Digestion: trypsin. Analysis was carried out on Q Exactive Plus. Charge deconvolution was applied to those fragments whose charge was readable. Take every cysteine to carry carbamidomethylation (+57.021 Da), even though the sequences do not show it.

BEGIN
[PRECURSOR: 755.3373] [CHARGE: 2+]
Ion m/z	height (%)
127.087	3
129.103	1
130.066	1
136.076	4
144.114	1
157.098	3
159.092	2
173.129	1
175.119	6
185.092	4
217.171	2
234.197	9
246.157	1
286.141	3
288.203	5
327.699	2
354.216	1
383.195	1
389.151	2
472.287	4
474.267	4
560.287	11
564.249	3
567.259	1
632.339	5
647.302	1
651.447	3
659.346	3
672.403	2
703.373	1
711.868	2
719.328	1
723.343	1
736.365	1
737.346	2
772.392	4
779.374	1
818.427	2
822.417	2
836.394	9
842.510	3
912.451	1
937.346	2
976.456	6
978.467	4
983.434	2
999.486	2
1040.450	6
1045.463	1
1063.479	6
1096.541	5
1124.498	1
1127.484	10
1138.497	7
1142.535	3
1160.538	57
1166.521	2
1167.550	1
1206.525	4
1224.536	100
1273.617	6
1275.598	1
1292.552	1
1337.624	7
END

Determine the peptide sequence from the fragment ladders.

A neutral mass of 1508.660 Da follows from the precursor at m/z 755.3373 with charge 2+.

y series read C-terminus first; origin at water plus a proton (19.018):
y1 175.119: +156.101 = R
y2 288.203: +113.084 = L/I
y? 474.267: +186.064 = a gap (could be W, or A + D, or E + G, in either order)
y? 632.339: +158.072 = a gap (could be A + S, or G + T, in either order)
y? 779.374: +147.035 = M(+15.99)
y? 836.394: +57.020 = G
y? 983.434: +147.040 = M(+15.99)
y? 1040.450: +57.016 = G
y? 1127.484: +87.034 = S
y? 1224.536: +97.052 = P
y? 1337.624: +113.088 = L/I
Delta (MH+ - last y): 172.04 = a gap (could be D + G, in either order)

With a proton (1.007) as the starting point, the b ladder from the N-terminus reads:
b? 286.141: +285.134 = a gap (could be E + R, or V + W, in either order)
b? 383.195: +97.054 = P

Together the steps give <172.04>LPSGM(+15.99)GM(+15.99)<158.072><186.064>LR, with each open stretch written as its mass. L stands for leucine or isoleucine, which have the same mass.

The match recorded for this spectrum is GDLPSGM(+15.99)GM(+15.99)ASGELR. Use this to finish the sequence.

172.04 = GD (calculated 172.048)
158.072 = AS (calculated 158.069)
186.064 = GE (calculated 186.064)
Its calculated mass is 1508.660 Da, and the precursor gives 1508.660.

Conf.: 99%
Fragment matches:
* 175.119 = y1+
* 288.203 = y2+
* 474.267 = y4+
* 632.339 = y6+
* 779.374 = y7+
* 836.394 = y8+
* 983.434 = y9+
* 1040.450 = y10+
* 1127.484 = y11+
* 564.249 = y11++
* 1224.536 = y12+
* 1337.624 = y13+
* 286.141 = b3+
* 383.195 = b4+
* 772.392 = y8-CH4SO+
* 976.456 = y10-CH4SO+
* 1063.479 = y11-CH4SO+
* 1160.538 = y12-CH4SO+
* 1206.525 = y12-H2O+
* 1273.617 = y13-CH4SO+
* 723.343 = precursor-CH4SO++
* 157.098 = internal PS-CO
* 185.092 = internal PS
* 389.151 = internal PSGM(+15.99)